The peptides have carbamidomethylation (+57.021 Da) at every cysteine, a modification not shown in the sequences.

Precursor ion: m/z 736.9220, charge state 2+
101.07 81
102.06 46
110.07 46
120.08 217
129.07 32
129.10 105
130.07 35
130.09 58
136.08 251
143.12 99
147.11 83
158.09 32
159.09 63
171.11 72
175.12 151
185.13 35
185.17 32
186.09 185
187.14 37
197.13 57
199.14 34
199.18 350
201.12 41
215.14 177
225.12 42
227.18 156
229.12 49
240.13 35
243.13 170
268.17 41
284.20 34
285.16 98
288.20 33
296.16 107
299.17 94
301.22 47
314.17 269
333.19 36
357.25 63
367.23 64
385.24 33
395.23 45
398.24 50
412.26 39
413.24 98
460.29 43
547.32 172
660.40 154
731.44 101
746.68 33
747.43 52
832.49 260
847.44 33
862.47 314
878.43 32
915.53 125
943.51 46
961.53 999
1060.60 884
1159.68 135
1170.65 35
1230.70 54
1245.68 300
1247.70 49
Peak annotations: y1 +R at 175.12 | y4 +SVV at 460.29 | y5 +S at 547.32 | y6 +L at 660.40 | y7 +A at 731.44 | y8 +T at 832.49 | y9 +E at 961.53 | y10 +V at 1060.60 | y11 +V at 1159.68 | y12 +A at 1230.70 | b2 +EL at 243.13 | b3 +A at 314.17 | b4 +V at 413.24 | y1-17 at 158.09 | y9-18 at 943.51 | b2-18 at 225.12 | b3-18 at 296.16 | b4-18 at 395.23 | a1 at 102.06 | a2 at 215.14 | a4 at 385.24 | int. AV-28 at 143.12 | int. AV at 171.11 | int. LA at 185.13 | int. VV at 199.14 | int. LS at 201.12 | int. VE at 229.12 | int. LAV at 284.20
Interpretation: ELAVVETALSSVVR
Conf.: almost certain
PTMs: none
Precursor mass error: +3.3 ppm
Explained intensity: 57%
Bonds covered: 10 of 13
Measured neutral mass: 1471.829 Da
Order not shown by the fragments: E1-L2, S11-V13

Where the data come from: Species: Trypanosoma brucei. Recorded for this sample: material: cells; time: bloodstream form. enzyme=trypsin. Mass spectrometer: Q Exactive. Fragments with a clear isotope pattern were recalculated as singly charged ions.